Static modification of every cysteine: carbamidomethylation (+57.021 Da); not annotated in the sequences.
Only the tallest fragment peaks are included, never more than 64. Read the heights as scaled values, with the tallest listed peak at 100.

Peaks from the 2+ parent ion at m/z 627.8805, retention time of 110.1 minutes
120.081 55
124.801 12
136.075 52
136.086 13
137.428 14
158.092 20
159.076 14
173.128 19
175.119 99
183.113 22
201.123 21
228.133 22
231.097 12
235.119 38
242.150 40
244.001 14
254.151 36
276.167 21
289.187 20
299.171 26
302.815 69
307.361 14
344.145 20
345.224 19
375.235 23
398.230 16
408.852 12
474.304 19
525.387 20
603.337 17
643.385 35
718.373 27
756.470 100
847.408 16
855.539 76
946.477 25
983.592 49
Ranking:
1. ASLQVLNAIAVR 99%
Calculated mass: 1253.7456 Da | Precursor error: +0.7 ppm | Explained intensity: 42% | Backbone bonds with an ion: 7 of 11 | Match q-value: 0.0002 | Source protein: Phage protein (PMI3474, B4F2P1) | Protein positions: 2-13 | Observed mass: 1253.746 Da | Order not shown by the fragments: A1-S2, N7-I9, A10-V11
Peaks accounted for:
* 158.092 = y1-NH3
* 159.076 = b2
* 175.119 = y1
* 254.151 = b3-H2O
* 299.171 = internal LNA
* 345.224 = y3
* 643.385 = y6
* 756.470 = y7
* 855.539 = y8
* 983.592 = y9
Another precursor seems to contribute: MQTPHILIVEDEVVTR (3+, m/z 627.34): y2 276.167, y3 375.235, y4 474.304, y6 718.373, y7 847.408, y8 946.477

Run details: Species in the dataset: Candida albicans and Proteus mirabilis HI4320. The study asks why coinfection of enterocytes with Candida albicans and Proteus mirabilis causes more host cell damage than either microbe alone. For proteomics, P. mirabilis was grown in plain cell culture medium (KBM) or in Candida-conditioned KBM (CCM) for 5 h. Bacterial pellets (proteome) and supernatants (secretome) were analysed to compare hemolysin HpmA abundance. Sample conditions: strain: HI4320; medium: KBM cell culture medium; treatment: none (unconditioned medium); time: 5 h. Proteolysis was carried out with trypsin. Note that the instrument was Q Exactive HF.